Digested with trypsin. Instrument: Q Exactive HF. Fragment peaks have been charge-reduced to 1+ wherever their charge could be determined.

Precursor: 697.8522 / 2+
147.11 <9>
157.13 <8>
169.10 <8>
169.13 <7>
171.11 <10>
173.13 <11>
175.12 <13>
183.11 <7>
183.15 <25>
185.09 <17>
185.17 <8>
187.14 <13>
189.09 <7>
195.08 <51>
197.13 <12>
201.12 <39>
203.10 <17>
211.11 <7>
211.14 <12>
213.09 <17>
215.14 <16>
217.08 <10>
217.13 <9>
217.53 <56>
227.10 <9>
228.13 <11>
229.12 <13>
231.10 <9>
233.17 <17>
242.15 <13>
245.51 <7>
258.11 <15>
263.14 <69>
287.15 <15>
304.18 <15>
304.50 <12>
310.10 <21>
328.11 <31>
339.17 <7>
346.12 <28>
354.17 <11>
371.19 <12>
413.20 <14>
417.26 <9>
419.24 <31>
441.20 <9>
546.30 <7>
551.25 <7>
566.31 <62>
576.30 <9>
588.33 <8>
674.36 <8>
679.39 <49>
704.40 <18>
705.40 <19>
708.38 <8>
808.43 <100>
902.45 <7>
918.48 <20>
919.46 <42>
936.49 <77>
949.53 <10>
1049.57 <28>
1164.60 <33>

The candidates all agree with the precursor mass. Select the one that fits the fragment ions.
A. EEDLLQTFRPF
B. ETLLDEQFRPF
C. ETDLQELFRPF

C; ETDLQELFRPF.

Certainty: near certain
Explained peaks: {"189.09": "int TD-CO", "201.12": "int DL-CO", "203.10": "a_2", "213.09": "b_2-H2O", "217.08": "int TD", "229.12": "int DL", "231.10": "b_2", "242.15": "int LQ", "258.11": "int QE", "263.14": "y_2", "304.18": "int FR", "328.11": "b_3-H2O", "346.12": "b_3", "371.19": "int LQE", "417.26": "int LFR", "419.24": "y_3", "441.20": "b_4-H2O", "546.30": "int ELFR", "566.31": "y_4", "679.39": "y_5", "808.43": "y_6", "918.48": "y_7-H2O", "919.46": "y_7-NH3", "936.49": "y_7", "1049.57": "y_8", "1164.60": "y_9"}